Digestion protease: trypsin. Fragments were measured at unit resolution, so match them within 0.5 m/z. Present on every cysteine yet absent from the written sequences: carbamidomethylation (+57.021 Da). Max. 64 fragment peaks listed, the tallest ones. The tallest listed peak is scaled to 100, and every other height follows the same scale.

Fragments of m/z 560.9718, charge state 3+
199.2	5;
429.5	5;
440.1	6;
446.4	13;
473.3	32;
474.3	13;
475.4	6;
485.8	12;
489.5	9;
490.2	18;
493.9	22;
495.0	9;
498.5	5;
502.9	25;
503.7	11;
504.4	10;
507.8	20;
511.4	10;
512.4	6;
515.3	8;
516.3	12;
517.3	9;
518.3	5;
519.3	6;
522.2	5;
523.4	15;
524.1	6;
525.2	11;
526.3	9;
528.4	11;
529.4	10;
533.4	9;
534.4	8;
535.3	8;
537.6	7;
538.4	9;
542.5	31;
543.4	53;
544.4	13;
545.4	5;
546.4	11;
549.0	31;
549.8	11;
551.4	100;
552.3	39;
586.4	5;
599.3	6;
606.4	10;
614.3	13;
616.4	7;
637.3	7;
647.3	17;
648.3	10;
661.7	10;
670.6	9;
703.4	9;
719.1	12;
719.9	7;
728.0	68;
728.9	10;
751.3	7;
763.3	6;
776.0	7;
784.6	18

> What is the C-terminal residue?
Arginine (R).

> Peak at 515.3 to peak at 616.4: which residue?
Taking the difference yields 101.1, in agreement with threonine (T), residue mass 101.0.

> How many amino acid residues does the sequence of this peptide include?
Residue count: 14.

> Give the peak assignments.
515.3 [y4], 616.4 [y5 +T], 703.4 [y6 +S], 606.4 [y10^2+], 670.6 [y11^2+ +Q], 728.0 [y12^2+ +D], 485.8 [y12^3+], 784.6 [y13^2+ +L], 533.4 [b9^2+], 599.3 [y5-NH3], 199.2 [a2]

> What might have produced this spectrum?
ILDQHKNESTNIIR
Chance of being right: 0.99

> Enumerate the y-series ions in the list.
y4, y5, y6, y10, y11, y12 and y13.